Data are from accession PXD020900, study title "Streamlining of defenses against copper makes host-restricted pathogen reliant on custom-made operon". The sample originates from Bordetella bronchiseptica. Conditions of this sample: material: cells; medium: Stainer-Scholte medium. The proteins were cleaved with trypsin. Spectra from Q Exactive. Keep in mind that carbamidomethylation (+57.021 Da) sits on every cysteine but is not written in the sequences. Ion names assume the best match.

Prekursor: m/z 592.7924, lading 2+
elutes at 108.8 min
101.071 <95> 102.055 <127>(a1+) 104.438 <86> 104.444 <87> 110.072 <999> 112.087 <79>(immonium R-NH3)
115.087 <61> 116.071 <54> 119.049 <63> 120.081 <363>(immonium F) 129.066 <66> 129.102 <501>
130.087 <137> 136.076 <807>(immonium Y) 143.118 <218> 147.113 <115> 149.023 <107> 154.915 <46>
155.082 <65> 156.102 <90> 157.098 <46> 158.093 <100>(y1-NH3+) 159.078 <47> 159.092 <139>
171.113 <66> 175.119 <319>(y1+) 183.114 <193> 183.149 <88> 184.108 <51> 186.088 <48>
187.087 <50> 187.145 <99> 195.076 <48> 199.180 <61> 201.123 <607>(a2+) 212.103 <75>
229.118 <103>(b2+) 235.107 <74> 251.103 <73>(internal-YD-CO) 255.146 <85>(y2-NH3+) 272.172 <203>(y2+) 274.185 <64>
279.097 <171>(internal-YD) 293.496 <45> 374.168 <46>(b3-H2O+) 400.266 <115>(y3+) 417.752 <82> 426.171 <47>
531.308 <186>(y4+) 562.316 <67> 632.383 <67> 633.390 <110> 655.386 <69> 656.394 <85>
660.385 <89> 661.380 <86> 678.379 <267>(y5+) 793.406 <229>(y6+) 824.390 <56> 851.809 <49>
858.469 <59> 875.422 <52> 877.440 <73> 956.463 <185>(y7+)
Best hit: EVYDFMKPR - 99%
Modifications: none; Elemental formula: C54H81N13O15S; Mass error: +0.6 ppm; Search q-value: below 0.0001; From protein: Metallo-beta-lactamase domain protein (L490_0647, A0ABR4RNL4); Protein positions: 264-272; Protein's organism: Bordetella bronchiseptica; Precursor neutral mass: 1183.570 Da